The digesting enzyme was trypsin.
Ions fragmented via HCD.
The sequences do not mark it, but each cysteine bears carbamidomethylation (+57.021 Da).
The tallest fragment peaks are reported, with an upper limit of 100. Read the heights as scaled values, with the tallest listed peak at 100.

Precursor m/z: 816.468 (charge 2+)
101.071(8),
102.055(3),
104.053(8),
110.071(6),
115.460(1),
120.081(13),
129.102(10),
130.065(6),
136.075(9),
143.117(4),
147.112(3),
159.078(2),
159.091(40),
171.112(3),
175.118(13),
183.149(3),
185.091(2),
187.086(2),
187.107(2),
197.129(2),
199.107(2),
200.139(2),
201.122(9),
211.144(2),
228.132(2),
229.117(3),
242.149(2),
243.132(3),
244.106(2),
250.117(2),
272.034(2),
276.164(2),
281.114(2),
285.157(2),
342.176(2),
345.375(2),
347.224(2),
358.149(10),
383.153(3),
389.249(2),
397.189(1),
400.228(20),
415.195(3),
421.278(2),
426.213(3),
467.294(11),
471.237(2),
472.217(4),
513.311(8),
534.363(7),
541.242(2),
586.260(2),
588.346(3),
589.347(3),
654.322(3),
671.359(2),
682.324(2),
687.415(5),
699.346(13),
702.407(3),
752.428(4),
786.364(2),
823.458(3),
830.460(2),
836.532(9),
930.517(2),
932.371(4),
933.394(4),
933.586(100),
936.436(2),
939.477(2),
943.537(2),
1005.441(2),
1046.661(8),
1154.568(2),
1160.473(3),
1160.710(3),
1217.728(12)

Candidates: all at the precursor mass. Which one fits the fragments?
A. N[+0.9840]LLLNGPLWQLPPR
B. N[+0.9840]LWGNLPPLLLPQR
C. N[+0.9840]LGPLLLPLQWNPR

Pick B, N[+0.9840]LWGNLPPLLLPQR. In terms of matched b and y ions, the counts are 3 for A, 15 for B and 3 for C.

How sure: confident
Interpreted peaks: 175.12 [y_1] | 400.23 [y_3] | 513.31 [y_4] | 836.53 [y_7] | 933.59 [y_8] | 467.29 [y_8^2+] | 1046.66 [y_9] | 1160.71 [y_10] | 1217.73 [y_11] | 702.41 [y_12^2+] | 229.12 [b_2] | 415.20 [b_3] | 472.22 [b_4] | 586.26 [b_5] | 699.35 [b_6] | 397.19 [b_3-H2O] | 682.32 [b_6-NH3] | 201.12 [a_2] | 183.15 [LP-CO internal] | 200.14 [NL-CO internal] | 211.14 [LP internal] | 228.13 [NL internal] | 244.11 [WG internal] | 285.16 [GNL internal] | 358.15 [WGN internal] | 421.28 [LPPL internal] | 534.36 [PPLLL internal] | 101.07 [immonium Q] | 159.09 [immonium W]